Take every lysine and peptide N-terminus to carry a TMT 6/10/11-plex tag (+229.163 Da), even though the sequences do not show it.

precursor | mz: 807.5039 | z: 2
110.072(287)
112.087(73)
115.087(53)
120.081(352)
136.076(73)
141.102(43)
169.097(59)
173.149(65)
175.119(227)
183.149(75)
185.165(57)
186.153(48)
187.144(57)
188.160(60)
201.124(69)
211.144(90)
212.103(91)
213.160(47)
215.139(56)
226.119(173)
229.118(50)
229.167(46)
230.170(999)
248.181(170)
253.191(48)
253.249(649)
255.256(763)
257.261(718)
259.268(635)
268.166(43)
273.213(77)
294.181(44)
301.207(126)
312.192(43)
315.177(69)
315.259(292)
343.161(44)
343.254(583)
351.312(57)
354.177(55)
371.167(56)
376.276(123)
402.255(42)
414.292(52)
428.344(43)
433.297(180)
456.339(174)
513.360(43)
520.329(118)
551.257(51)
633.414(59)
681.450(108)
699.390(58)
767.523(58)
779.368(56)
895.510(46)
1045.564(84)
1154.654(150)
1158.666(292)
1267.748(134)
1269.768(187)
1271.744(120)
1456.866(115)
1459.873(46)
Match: LLPITLGQVFQR [fairly confident, 90%]
Theoretical neutral mass: 1612.9868 Da
Cleavages seen: 4 of 11
Protein match: Plastid-lipid-associated protein 6 (KIW84_063637, A0A9D5A532)
Organism: Pisum sativum
Neutral mass: 1612.993 Da
What each peak is:
112.087 → R-NH3 immonium
120.081 → F immonium
175.119 → y1
230.170 → tag ion
294.181 → internal PIT-H2O
312.192 → internal PIT
315.259 → a1
343.254 → b1
428.344 → a2
456.339 → b2
767.523 → b5
1158.666 → y10
1271.744 → y11

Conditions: The sample was taken from Lathyrus oleraceus subsp. oleraceus. Experimental condition: material: seed protein isolate. Digestion: trypsin. Spectra from Q Exactive.